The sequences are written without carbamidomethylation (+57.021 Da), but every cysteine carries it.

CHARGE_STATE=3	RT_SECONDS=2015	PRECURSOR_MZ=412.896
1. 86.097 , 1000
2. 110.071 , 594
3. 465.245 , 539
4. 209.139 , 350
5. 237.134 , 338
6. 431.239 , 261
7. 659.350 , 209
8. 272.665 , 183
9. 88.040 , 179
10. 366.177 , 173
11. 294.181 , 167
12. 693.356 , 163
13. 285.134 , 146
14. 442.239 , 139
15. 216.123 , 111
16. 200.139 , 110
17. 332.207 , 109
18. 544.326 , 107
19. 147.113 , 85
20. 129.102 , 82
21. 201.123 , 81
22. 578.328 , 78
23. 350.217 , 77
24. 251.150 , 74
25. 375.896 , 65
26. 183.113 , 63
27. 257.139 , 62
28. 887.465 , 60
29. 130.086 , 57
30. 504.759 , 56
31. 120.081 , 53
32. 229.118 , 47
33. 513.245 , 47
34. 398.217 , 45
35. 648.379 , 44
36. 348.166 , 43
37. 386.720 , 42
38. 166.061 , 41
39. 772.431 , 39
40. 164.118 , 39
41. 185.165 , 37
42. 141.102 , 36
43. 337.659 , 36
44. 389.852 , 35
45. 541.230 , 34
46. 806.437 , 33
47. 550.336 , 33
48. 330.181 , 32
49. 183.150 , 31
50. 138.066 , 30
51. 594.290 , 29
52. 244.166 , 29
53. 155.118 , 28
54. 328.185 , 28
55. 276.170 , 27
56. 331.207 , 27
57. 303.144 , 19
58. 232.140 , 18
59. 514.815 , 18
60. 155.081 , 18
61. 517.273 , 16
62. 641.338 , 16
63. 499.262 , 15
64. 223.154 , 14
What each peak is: {"y(1) +K": 147.113, "y(2) +F": 294.181, "y(3) +H": 431.239, "y(3)^2+": 216.123, "y(4) +I": 544.326, "y(4)^2+": 272.665, "y(5) +D": 659.350, "y(5)^2+": 330.181, "y(6) +I": 772.431, "y(6)^2+": 386.720, "y(7) +D": 887.465, "b(2) +HV": 237.134, "b(3) +L": 350.217, "b(4) +D": 465.245, "b(5) +I": 578.328, "b(6) +D": 693.356, "b(7) +I": 806.437, "y(1)-H2O": 129.102, "y(1)-NH3": 130.086, "y(2)-H2O": 276.170, "y(5)-H2O": 641.338, "b(3)-H2O": 332.207, "a(2)": 209.139, "a(5)": 550.336, "int. LD-CO": 201.123, "int. IH-CO": 223.154, "int. LD": 229.118, "int. IH": 251.150, "int. HF-CO": 257.139, "int. HF": 285.134, "int. VLD": 328.185, "int. DIH": 366.177, "int. IHF": 398.217, "int. DIHF": 513.245, "immonium L/I": 86.097, "immonium D": 88.040, "immonium H": 110.071, "immonium F": 120.081}
Peptide call: HVLDIDIHFK (99%)
Monoisotopic mass: 1235.6663 Da
Explained intensity: 84%
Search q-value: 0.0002
Order not fixed by the main ion series: H1-V2

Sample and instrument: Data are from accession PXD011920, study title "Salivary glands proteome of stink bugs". Sample conditions: material: salivary glands (mature females); extract: soluble protein, trypsin digest. Protein cleavage by trypsin. MS instrument: Q Exactive Plus.